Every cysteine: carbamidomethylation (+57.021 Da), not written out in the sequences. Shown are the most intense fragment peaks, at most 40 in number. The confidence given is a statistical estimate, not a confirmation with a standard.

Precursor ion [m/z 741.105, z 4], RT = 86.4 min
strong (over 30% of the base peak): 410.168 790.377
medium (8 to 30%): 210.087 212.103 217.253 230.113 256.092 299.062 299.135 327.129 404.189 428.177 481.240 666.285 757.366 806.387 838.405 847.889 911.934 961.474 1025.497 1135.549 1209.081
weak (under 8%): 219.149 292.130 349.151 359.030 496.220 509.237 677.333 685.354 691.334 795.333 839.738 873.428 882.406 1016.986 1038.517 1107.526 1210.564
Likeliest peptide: ESGATVFGYQVKDPERFGVVEFDNDR (probable, 90%)
Modifications: none
Elemental formula: C131H193N35O44
Calculated mass: 2960.3941 Da
Share of listed intensity explained: 66%
Protein's organism: Streptococcus mutans
Stretches of unproven order: E1-V6, G8-Y9, P14-E15, R16-V20, F22-D23, N24-R26
Fragment assignments: 212.103 (internal GAT-H2O) | 230.113 (internal GAT) | 256.092 (b3-H2O) | 292.130 (internal YQ) | 327.129 (b4-H2O) | 349.151 (internal GYQ) | 404.189 (y3) | 428.177 (b5-H2O) | 496.220 (internal FGYQ) | 666.285 (y5) | 677.333 (y11^2) | 757.366 (y19^3) | 790.377 (y13^2) | 795.333 (y6) | 806.387 (y20^3) | 847.889 (y14^2) | 911.934 (y15^2) | 961.474 (y16^2) | 1016.986 (y17-NH3^2) | 1025.497 (y17^2) | 1135.549 (y19^2) | 1209.081 (y20^2)

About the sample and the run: The analysed material came from Streptococcus mutans serotype C. Peptides were produced with trypsin as the protease. Source instrument: Q Exactive HF.